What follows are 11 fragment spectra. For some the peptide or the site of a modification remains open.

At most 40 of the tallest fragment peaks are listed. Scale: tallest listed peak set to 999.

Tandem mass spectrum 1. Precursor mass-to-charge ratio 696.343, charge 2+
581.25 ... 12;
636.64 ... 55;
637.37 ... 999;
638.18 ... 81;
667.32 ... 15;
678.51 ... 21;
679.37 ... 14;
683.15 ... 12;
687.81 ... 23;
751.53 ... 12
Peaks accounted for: no ion series assigned
Proposed sequence: not identified

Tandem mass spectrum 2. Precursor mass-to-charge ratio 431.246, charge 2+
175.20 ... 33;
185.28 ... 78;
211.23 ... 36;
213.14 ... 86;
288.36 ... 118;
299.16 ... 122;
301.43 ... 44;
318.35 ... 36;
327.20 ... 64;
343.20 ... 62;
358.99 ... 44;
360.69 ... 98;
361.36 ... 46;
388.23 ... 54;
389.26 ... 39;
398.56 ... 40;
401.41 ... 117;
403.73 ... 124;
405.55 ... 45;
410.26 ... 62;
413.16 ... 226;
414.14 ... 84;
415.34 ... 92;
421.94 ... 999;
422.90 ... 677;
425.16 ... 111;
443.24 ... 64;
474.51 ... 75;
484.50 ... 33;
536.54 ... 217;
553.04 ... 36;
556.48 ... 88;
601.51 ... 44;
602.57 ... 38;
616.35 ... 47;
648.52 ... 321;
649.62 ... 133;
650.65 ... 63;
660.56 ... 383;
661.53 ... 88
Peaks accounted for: 343.20 (y3-18), 361.36 (y3), 388.23 (b3), 421.94 (p-18(2+)), 660.56 (y5), 661.53 (y5 13C)
Proposed sequence: SNWLTLK [tentative]

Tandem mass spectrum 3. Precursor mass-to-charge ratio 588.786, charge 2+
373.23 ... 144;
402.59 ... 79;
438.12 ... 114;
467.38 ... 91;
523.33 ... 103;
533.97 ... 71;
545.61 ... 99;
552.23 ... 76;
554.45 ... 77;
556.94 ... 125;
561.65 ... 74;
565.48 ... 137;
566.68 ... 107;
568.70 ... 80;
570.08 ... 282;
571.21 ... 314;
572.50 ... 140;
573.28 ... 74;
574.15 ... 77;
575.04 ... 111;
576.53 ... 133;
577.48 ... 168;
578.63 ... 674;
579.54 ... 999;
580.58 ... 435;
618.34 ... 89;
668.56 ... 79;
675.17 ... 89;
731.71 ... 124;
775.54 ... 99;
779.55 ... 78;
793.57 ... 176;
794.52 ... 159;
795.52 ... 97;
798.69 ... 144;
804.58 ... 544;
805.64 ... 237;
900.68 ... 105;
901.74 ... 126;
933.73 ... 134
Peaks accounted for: 373.23 (b3), 467.38 (y8(2+)), 523.33 (b5-18), 565.48 (y4), 579.54 (p-18(2+)), 775.54 (b7), 804.58 (y7), 805.64 (y7 13C), 933.73 (y8)
Proposed sequence: NEEPAAYLNR [tentative]

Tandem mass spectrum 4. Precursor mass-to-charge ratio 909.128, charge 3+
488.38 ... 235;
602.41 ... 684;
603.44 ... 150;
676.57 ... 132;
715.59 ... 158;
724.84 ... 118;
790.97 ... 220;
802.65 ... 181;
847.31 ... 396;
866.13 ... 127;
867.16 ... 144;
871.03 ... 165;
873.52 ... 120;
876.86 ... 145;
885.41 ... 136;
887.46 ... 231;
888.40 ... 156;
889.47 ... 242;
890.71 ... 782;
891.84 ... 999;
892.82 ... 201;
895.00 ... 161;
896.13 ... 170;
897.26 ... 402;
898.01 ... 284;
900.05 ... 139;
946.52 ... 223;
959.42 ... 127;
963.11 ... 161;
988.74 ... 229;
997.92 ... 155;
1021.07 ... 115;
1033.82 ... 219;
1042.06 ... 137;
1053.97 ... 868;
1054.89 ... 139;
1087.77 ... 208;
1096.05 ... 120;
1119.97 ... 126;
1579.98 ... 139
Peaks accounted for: no ion series assigned
Proposed sequence: none found

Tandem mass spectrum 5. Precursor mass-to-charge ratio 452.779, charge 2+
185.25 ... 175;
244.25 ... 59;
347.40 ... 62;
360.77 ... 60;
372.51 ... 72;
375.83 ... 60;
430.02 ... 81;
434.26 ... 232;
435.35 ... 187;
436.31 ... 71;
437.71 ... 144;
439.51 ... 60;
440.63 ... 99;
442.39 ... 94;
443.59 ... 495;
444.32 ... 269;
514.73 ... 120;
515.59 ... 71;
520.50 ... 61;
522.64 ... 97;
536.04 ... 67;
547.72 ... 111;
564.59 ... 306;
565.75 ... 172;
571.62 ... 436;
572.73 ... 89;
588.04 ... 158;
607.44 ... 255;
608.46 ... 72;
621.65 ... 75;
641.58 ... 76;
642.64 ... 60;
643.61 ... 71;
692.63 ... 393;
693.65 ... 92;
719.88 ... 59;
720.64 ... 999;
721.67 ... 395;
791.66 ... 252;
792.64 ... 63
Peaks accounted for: 185.25 (b2), 244.25 (y2), 360.77 (y6(2+)), 443.59 (p-18(2+)), 607.44 (y5), 608.46 (y5 13C), 643.61 (b6-18), 720.64 (y6), 721.67 (y6 13C), 791.66 (y7), 792.64 (y7 13C)
Proposed sequence: IALSYLPK [fair]

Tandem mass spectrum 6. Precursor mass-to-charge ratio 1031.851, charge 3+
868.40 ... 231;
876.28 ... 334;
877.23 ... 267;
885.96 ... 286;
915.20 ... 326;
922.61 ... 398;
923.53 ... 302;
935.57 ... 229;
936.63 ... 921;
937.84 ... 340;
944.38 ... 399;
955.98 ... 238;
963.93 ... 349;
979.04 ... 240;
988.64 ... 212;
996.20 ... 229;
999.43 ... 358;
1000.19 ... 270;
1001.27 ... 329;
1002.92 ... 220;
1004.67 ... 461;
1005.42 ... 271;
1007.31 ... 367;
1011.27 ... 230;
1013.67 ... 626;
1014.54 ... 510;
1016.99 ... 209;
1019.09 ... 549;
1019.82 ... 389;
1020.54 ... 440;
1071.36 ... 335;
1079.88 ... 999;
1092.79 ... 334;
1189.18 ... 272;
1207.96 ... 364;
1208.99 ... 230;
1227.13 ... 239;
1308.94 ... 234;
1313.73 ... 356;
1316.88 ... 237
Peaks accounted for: no ion series assigned
Proposed sequence: no confident match

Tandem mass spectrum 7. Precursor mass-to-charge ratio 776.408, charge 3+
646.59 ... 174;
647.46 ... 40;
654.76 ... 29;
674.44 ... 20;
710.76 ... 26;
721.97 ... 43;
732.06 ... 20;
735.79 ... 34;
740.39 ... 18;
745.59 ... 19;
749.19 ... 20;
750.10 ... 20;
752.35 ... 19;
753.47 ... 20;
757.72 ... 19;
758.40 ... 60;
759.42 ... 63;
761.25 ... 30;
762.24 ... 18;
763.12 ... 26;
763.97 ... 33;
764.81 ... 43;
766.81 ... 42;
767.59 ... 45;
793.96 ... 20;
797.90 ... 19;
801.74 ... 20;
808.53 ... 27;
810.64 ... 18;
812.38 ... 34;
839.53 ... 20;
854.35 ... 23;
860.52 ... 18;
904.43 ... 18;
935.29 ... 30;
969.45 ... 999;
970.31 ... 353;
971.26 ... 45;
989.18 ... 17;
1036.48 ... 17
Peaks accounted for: no ion series assigned
Proposed sequence: no reliable match

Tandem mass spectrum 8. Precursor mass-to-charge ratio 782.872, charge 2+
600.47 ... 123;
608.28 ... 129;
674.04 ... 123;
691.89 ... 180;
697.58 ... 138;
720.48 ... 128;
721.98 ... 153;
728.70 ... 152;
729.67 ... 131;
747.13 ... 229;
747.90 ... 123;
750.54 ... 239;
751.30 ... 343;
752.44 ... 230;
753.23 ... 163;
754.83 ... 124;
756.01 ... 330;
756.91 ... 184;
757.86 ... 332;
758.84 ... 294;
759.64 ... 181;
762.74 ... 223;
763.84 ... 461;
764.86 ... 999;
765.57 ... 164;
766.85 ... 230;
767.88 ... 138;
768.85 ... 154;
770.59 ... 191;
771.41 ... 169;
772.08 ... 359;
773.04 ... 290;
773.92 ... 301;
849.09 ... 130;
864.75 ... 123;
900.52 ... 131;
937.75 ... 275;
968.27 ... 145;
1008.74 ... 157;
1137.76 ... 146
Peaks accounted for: no ion series assigned
Proposed sequence: none found

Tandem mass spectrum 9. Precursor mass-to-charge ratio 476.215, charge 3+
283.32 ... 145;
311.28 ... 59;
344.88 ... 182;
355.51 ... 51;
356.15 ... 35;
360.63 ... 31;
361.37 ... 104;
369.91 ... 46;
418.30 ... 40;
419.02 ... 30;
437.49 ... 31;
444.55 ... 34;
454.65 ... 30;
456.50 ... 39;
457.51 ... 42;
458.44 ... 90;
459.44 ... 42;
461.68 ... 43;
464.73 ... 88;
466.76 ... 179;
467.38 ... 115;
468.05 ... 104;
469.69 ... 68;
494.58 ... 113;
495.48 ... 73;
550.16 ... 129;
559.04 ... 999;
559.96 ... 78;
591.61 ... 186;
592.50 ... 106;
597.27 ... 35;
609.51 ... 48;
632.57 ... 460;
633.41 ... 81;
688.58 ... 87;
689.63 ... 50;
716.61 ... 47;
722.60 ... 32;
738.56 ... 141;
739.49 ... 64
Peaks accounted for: 311.28 (b2), 494.58 (y7(2+)), 559.04 (y8(2+)), 632.57 (y9(2+))
Proposed sequence: YFQDRDEYYK [fair]

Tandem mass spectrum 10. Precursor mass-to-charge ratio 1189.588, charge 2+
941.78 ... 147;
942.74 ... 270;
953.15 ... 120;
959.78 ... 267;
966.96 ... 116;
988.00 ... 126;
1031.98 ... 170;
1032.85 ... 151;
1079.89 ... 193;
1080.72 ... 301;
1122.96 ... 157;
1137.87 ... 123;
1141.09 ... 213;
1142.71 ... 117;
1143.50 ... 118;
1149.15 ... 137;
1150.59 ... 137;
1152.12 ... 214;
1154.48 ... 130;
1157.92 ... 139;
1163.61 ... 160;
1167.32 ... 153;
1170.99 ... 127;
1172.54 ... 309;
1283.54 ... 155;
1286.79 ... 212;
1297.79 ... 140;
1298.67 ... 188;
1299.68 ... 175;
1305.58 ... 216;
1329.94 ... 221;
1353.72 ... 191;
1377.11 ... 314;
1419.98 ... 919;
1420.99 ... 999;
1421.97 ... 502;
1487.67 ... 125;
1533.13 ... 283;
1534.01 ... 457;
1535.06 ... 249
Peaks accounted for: 941.78 (b9-18), 942.74 (b9-17), 959.78 (b9), 1079.89 (y10), 1419.98 (y14), 1420.99 (y14 13C), 1533.13 (y15)
Proposed sequence: NSSEEVSILPATAPAFNM[Oxidation]ASVAR [tentative]

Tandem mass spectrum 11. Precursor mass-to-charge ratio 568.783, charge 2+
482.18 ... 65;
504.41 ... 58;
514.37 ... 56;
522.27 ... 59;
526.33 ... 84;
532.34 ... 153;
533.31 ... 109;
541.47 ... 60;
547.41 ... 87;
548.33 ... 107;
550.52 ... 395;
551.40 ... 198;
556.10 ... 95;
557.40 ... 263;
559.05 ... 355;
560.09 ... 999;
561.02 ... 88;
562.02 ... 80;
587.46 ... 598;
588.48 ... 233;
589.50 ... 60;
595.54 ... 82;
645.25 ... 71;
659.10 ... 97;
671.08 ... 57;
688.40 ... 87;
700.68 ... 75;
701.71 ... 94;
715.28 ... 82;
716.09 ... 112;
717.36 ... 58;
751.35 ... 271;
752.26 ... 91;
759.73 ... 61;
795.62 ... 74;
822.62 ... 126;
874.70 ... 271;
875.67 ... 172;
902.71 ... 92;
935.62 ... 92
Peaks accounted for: 532.34 (b5-18), 550.52 (b5), 560.09 (p-18(2+)), 587.46 (y5), 588.48 (y5 13C), 700.68 (y6), 902.71 (y8)
Proposed sequence: FSDSIPDSLR [tentative]

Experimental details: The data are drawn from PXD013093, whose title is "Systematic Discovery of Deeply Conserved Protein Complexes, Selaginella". Source species: Selaginella moellendorffii. The protease here was trypsin. MS used: Orbitrap Fusion Lumos. Fragment tolerance: 0.5 m/z.